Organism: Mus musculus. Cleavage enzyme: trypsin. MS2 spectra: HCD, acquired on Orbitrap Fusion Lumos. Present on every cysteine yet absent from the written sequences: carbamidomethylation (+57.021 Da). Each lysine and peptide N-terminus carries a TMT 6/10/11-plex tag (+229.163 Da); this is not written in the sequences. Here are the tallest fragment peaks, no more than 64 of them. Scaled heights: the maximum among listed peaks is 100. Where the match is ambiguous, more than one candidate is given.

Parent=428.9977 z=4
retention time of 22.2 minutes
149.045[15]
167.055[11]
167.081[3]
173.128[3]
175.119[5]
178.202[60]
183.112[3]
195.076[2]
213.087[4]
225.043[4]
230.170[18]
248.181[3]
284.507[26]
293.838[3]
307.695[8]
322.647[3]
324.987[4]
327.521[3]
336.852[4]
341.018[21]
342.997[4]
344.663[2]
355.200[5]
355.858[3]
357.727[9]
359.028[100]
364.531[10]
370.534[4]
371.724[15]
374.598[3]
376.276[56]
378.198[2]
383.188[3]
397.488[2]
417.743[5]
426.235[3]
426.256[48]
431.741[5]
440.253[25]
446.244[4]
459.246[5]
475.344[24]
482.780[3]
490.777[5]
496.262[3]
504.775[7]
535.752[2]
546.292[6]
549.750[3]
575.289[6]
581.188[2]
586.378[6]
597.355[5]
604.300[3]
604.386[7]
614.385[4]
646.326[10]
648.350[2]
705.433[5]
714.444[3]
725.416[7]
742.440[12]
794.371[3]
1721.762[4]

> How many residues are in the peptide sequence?
A total of 10 residues.

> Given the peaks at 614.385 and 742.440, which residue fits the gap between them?
Delta = 128.055; match: glutamine (Q) (residue mass 128.059).

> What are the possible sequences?
RVEQHETEVK
Confidence: 99%

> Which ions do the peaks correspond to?
230.170,tag ion
293.838,b(5)^3
307.695,b(3)^2
336.852,b(6)^3
370.534,b(7)^3
371.724,b(4)^2
376.276,y(1)
417.743,y(5)^2
431.741,b(5)-NH3^2
440.253,b(5)^2
475.344,y(2)
496.262,b(6)-NH3^2
504.775,b(6)^2
546.292,b(7)-H2O^2
586.378,y(3)-H2O
597.355,b(3)-NH3
604.386,y(3)
614.385,b(3)
705.433,y(4)
714.444,a(4)
725.416,b(4)-NH3
742.440,b(4)

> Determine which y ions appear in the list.
y1, y2, y3, y4 and y5.